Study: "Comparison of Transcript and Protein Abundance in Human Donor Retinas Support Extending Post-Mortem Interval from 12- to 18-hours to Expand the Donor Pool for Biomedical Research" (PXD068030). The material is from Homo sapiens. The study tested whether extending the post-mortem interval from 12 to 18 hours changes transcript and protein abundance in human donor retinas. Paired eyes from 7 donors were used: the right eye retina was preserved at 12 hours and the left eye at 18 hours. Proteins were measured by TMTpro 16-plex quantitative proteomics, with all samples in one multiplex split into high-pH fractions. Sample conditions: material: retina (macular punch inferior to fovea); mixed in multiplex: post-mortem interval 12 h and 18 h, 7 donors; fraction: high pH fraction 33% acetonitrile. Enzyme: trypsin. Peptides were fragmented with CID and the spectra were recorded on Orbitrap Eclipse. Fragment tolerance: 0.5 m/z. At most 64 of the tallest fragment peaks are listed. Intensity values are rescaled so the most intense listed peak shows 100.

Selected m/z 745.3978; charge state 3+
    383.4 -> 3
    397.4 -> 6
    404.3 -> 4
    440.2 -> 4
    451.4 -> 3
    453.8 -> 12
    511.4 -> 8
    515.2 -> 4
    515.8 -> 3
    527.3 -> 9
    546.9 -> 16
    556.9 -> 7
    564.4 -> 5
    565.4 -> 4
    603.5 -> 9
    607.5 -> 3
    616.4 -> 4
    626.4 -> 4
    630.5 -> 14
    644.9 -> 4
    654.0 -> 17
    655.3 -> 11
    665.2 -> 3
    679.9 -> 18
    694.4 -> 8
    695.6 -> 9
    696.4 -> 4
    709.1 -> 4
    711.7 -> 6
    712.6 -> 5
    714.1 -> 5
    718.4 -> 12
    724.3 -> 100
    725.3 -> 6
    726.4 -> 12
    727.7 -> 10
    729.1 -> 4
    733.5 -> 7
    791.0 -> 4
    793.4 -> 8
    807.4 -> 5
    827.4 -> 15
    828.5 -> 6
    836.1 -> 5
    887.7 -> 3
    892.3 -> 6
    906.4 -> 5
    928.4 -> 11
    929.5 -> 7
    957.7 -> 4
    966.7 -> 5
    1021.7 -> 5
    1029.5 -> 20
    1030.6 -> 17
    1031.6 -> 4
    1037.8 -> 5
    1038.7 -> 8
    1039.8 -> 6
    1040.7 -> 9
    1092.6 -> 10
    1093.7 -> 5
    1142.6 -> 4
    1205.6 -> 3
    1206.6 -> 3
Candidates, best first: {"(tmtpro)-IM(ox)EIVDAITTTAQSHQR": "70%", "(tmtpro)-IM(ox)EVIDAITTTAQSHQR": "25%"}
The evidence is split between these peptides.
Observed mass: 2233.172 Da
Fragment ions (first sequence):
y3+ 440.2
b5++ 453.8
y4+ 527.3
b7++ 546.9
b8++ 603.5
y11++ 607.5
b9++ 654.0
y5+ 655.3
b3+ 694.4
b10-H2O++ 695.6
y6+ 726.4
b4+ 807.4
y7+ 827.4
y7+ M+1 828.5
b5+ 906.4
y8+ 928.4
y8+ M+1 929.5
b15++ 966.7
y9+ 1029.5
b7+ 1092.6
b7+ M+1 1093.7
y10+ 1142.6
b8+ 1205.6